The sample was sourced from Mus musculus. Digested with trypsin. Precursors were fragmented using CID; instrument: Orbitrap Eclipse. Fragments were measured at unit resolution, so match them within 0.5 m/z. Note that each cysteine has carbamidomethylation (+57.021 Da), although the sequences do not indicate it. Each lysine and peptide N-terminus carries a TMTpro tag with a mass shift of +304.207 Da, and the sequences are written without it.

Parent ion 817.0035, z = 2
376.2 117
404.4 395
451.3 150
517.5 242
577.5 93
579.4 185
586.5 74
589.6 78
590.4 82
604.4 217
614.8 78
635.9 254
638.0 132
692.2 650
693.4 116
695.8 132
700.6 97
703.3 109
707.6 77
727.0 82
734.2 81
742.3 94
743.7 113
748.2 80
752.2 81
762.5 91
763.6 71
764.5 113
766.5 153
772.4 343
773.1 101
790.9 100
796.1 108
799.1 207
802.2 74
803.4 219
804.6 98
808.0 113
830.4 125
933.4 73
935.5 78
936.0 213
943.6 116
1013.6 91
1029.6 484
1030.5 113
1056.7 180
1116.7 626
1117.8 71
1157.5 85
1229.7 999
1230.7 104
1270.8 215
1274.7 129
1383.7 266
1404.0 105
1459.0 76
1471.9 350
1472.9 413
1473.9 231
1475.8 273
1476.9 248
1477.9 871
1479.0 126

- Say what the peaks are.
  1229.7 → y11
1116.7 → y10
1029.6 → y9
404.4 → b1
517.5 → b2
803.4 → y7
604.4 → b3
1056.7 → b7
1274.7 → b9
830.4 → b5
376.2 → a1
943.6 → b6
1030.5 → y9 isotope
808.0 → p-H2O(2+)
1230.7 → y11 isotope
804.6 → y7 isotope
1459.0 → b11
586.5 → b3-H2O
1117.8 → y10 isotope

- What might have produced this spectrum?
  VLSPELLFALAR (prob. 99%)